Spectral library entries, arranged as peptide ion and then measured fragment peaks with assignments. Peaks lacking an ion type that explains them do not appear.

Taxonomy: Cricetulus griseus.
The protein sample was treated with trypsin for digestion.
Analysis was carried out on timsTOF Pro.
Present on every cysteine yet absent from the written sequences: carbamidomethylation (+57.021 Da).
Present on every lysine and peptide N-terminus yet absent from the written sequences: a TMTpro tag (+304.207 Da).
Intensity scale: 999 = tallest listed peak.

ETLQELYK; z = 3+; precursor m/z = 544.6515
136.077 [804] [imm. Y]
406.267 [72] [a1+]
434.254 [308] [b1+]
451.318 [420] [y1+]
507.300 [212] [a2+]
517.291 [101] [b2-H2O+]
535.302 [999] [b2+]
596.368 [91] [y2-H2O+]
614.382 [529] [y2+]
620.389 [120] [a3+]
630.372 [98] [b3-H2O+]
648.382 [700] [b3+]
727.469 [121] [y3+]
776.459 [359] [b4+]
905.491 [229] [b5+]
Match confidence: 99%

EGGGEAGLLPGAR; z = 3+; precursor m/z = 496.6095
158.095 [999] [y1-NH3+]
383.202 [230] [y4-NH3+]
400.229 [505] [y4+]
434.252 [183] [b1+]
491.281 [223] [b2+]
513.321 [200] [y5+]
577.327 [194] [a4+]
605.317 [217] [b4+]
626.398 [332] [y6+]
683.421 [273] [y7+]
706.365 [228] [a5+]
734.361 [689] [b5+]
754.459 [120] [y8+]
805.398 [217] [b6+]
862.422 [263] [b7+]
Match confidence: 99%

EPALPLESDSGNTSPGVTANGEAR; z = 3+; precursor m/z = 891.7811
155.080 [281] [PG internal]
158.094 [70] [y1-NH3+]
211.145 [70] [LP internal]
229.134 [92] [y2-NH3+]
375.195 [42] [y3+]
434.259 [105] [b1+]
542.247 [44] [PLESD internal]
546.260 [34] [y5+]
602.346 [386] [b3+]
617.296 [83] [y6+]
687.433 [134] [a4+]
715.428 [999] [b4+]
718.347 [188] [y7+]
799.401 [34] [y8-H2O+]
817.415 [56] [y8+]
874.431 [145] [y9+]
925.568 [93] [b6+]
971.492 [621] [y10+]
1054.610 [97] [b7+]
1058.525 [57] [y11+]
1059.532 [67] [y11+ isotope]
1159.562 [76] [y12+]
Match confidence: 99%